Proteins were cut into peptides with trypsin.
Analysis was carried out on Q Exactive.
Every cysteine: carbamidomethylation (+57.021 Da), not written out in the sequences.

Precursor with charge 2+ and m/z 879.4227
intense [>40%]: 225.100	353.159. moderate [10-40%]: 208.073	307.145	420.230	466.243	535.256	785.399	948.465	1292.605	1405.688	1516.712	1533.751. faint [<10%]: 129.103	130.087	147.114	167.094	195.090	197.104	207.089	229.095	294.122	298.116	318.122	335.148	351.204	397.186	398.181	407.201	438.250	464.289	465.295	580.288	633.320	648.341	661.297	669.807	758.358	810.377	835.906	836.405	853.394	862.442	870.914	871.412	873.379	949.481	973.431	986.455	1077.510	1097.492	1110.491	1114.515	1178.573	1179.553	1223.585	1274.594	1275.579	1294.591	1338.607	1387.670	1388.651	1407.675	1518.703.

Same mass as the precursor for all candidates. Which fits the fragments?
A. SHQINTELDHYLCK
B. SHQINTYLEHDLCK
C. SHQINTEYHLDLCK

Selected: C, SHQINTEYHLDLCK.

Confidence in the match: firm, 99%
Fragment annotation:
147.11	y_1
307.15	y_2
420.23	y_3
535.26	y_4
648.34	y_5
785.40	y_6
948.47	y_7
1077.51	y_8
1178.57	y_9
1292.61	y_10
1405.69	y_11
1533.75	y_12
835.91	y_13++
225.10	b_2
353.16	b_3
466.24	b_4
580.29	b_5
810.38	b_7
973.43	b_8
1110.49	b_9
1223.59	b_10
1338.61	b_11
669.81	b_11++
129.10	y_1-H2O
130.09	y_1-NH3
1274.59	y_10-H2O
1275.58	y_10-NH3
1387.67	y_11-H2O
1388.65	y_11-NH3
1516.71	y_12-NH3
207.09	b_2-H2O
335.15	b_3-H2O
397.19	b_7-NH3++
661.30	b_11-NH3++
197.10	a_2
438.25	a_4
870.91	precursor-NH3++
836.41	y_13++ 13C
871.41	precursor-NH3++ 13C